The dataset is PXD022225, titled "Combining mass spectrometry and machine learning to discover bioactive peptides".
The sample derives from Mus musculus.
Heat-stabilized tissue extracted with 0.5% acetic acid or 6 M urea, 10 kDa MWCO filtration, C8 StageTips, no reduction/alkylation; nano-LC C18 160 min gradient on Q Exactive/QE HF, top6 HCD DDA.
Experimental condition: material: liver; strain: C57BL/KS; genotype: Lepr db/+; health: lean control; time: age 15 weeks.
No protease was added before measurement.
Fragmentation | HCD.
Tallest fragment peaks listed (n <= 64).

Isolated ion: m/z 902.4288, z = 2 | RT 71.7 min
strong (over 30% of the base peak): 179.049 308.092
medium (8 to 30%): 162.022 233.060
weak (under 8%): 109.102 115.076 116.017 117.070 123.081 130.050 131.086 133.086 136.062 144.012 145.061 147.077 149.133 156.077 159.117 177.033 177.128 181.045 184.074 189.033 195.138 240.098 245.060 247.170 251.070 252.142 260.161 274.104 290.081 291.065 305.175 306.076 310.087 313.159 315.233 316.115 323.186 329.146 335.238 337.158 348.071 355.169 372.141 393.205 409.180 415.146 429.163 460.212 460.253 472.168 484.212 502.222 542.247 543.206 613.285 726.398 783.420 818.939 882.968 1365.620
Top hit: (ac)-AEEGIAAGGVM(ox)DVNTALQ
Match confidence: 0.90
Mods: acetylation on the N-terminus and oxidation on M11
Calculated mass: 1802.8356 Da
Precursor mass error: +4.1 ppm
Bond coverage: 6 of 17
Measured neutral mass: 1802.843 Da
Order not shown by the fragments: A1-E3, A7-A16
Ion assignments: 130.050 is y1-NH3 | 147.077 is y1 | 260.161 is y2 | 372.141 is b3 | 429.163 is b4 | 542.247 is b5 | 613.285 is b6